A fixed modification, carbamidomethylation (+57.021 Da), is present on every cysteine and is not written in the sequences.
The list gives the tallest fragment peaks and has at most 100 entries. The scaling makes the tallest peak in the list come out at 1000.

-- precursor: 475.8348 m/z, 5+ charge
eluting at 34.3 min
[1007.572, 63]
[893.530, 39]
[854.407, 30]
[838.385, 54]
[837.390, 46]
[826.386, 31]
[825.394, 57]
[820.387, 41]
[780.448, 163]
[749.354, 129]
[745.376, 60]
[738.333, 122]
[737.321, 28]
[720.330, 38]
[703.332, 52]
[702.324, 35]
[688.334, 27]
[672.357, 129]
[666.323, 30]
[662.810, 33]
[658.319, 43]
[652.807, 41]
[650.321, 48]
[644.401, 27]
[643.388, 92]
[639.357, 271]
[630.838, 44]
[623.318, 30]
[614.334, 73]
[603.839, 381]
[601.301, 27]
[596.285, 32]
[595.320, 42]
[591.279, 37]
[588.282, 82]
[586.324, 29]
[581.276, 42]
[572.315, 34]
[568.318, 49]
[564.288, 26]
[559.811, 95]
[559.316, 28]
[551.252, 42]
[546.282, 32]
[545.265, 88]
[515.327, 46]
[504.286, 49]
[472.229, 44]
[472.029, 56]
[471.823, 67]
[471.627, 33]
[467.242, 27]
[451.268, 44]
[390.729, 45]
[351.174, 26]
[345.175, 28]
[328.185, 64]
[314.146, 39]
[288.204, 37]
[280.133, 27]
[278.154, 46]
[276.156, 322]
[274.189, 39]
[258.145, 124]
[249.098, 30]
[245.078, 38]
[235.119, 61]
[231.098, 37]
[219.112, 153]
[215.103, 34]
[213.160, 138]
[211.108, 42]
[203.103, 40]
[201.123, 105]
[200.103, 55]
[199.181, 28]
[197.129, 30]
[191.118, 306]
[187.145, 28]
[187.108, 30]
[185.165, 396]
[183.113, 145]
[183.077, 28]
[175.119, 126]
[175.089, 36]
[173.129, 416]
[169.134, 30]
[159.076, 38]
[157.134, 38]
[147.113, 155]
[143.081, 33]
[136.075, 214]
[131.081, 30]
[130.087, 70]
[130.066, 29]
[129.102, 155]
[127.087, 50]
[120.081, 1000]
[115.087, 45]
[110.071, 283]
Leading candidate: SLNNFRAEQPHQHAMYYLR (0.90)
Molecular formula: C105H155N33O29S
Calculated mass: 2374.1389 Da
Matched intensity: 31%
Cleavages seen: 7 of 18
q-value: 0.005
Measured neutral mass: 2374.138 Da
Order taken from the database: S1-L2, N3-Q9, P10-A14
Fragment matches: 175.119 = y1, 288.204 = y2, 451.268 = y3, 614.334 = y4, 745.376 = y5, 658.319 = y10++, 201.123 = b2, 183.113 = b2-H2O, 703.332 = b12-NH3++, 173.129 = a2, 472.229 = prec-H2O^5, 110.071 = immonium H, 120.081 = immonium F, 136.075 = immonium Y
Likely also present: FAAQNLHQNLIR [z=3] - 219.112 = b2, 643.388 = y5, 780.448 = y6, 893.530 = y7, 1007.572 = y8

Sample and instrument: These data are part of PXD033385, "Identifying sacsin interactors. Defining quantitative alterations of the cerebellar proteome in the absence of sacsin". Organisms in this study: Homo sapiens and Mus musculus. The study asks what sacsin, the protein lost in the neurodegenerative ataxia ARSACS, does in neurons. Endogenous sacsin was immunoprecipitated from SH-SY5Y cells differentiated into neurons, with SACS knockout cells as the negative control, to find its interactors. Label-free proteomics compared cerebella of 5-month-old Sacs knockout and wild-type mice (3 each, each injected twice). Recorded for this sample: strain: C57BL/6; material: cerebellum; genotype: wild type; extract: whole tissue lysate (8 M urea); method: Orbitrap Exploris 480. Proteolysis was carried out with trypsin. Tandem mass spectra were obtained by HCD.